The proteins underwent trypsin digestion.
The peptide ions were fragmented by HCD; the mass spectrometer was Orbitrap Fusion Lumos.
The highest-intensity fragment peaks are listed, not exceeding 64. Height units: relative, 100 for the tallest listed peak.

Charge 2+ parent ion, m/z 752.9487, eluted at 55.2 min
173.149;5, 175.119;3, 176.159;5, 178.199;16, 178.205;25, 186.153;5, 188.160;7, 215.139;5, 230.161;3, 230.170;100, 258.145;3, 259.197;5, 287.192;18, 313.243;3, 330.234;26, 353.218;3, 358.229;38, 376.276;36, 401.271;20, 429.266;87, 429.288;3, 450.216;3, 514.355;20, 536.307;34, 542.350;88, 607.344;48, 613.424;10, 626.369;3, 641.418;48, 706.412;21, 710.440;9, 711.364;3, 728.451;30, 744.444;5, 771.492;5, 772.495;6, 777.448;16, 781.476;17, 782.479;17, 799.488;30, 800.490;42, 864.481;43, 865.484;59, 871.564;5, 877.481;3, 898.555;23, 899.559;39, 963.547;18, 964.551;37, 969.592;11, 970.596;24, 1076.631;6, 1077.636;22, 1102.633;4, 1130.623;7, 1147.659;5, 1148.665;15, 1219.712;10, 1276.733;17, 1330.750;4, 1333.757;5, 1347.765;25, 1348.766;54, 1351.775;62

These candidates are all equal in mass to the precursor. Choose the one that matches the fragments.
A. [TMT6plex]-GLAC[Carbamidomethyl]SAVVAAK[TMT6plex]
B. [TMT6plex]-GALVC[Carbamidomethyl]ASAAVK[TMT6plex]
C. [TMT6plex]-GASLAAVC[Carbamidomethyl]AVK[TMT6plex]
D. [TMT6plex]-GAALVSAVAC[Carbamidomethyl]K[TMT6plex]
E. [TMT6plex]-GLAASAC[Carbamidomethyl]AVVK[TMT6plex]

Answer: D

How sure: confident, 99%
Fragment matches:
- 230.17: intact tag
- 542.35: b4+
- 429.27: b3+
- 607.34: y3+
- 641.42: b5+
- 864.48: y6+
- 358.23: b2+
- 376.28: y1+
- 536.31: y2+
- 728.45: b6+
- 799.49: b7+
- 330.23: a2+
- 898.56: b8+
- 706.41: y4+
- 514.36: a4+
- 401.27: a3+
- 963.55: y7+
- 287.19: b1+
- 782.48: b7-H2O+ M+1
- 781.48: b7-H2O+
- 777.45: y5+
- 969.59: b9+
- 613.42: a5+
- 710.44: b6-H2O+
- 1076.63: y8+
- 771.49: a7+
- 259.20: a1+
- 258.15: internal VSA